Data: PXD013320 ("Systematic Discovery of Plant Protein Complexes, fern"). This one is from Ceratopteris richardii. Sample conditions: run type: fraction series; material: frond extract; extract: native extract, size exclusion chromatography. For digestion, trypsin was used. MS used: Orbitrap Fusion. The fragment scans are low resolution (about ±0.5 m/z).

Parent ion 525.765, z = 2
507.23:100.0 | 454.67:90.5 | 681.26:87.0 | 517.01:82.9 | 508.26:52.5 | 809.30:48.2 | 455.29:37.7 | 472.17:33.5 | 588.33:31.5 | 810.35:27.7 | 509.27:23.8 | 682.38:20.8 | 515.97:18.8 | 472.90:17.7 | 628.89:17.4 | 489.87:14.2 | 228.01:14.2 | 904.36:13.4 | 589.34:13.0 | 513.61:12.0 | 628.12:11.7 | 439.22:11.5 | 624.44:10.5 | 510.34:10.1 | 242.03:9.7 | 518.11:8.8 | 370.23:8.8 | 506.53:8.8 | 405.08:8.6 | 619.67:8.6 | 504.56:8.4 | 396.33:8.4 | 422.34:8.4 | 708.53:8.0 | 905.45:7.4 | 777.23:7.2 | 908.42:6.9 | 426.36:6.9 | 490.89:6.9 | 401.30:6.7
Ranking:
  AAVQGDSFQK - near certain
Mods: none
Molecular formula: C45H71N13O16
Monoisotopic mass: 1049.5142 Da
Backbone bonds with an ion: 6 of 9
Protein's organism: Ceratopteris richardii
Neutral mass: 1049.515 Da
Residues the ladder does not order: D6-S7, F8-Q9
Annotated peaks:
454.67: y8 2+
681.26: y6
517.01: precursor-H2O 2+
809.30: y7
810.35: y7 13C
682.38: y6 13C
904.36: b9
624.44: y5
242.03: b3
370.23: b4
405.08: y3-NH3 or y7 2+
422.34: y3
905.45: b9 13C
908.42: y8